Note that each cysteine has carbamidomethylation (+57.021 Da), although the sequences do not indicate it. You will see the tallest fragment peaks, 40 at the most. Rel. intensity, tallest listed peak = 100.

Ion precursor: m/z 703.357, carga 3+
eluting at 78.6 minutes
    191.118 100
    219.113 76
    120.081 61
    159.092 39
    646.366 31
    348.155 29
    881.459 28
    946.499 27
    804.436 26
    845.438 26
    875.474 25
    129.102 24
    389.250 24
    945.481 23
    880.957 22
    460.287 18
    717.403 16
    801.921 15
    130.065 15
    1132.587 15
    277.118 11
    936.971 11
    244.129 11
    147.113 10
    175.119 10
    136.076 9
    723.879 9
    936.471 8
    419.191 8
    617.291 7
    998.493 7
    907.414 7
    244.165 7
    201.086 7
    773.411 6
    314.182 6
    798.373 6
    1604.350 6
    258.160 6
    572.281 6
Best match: AFEASGVADKWAASAWAK[+114.0429]K
Confidence in the match: 99%
Close rivals: none in contention
Modifications: a diglycine remnant of ubiquitin on K18
Formula: C96H142N26O28
Monoisotopic mass: 2107.0487 Da
Matched intensity: 86%
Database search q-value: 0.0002
Protein match: Ribosomal protein (A0A0F7SLH7)
Protein positions: 98-116
Measured neutral mass: 2107.049 Da
Order not fixed by the main ion series: A1-F2, A8-K10, W11-A12
Marked peaks:
y1	147.113
y2	389.250
y3	460.287
y4	646.366
y5	717.403
y6	804.436
y7	875.474
y9	1132.587
y12 2+	723.879
y13 2+	773.411
y14 2+	801.921
y15 2+	845.438
y16 2+	880.957
y17 2+	945.481
b2	219.113
b3	348.155
b4	419.191
y1-H2O	129.102
y17-H2O 2+	936.471
y17-NH3 2+	936.971
a2	191.118
EA internal	201.086
DK internal	244.129
FE internal	277.118
AK[+114.0429] internal	314.182
imm(F)	120.081
imm(W)	159.092
y16 2+ iso1	881.459

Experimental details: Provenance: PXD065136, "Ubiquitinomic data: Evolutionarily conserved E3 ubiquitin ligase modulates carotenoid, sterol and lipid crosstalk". The sample was sourced from Phaffia rhodozyma. The sample: strain: CBS 6938; material: cells; time: 12 h culture; extract: K-ε-GG ubiquitin remnant peptide enrichment. The proteins were cleaved with trypsin. Instrument = Q Exactive HF-X; fragmentation = HCD.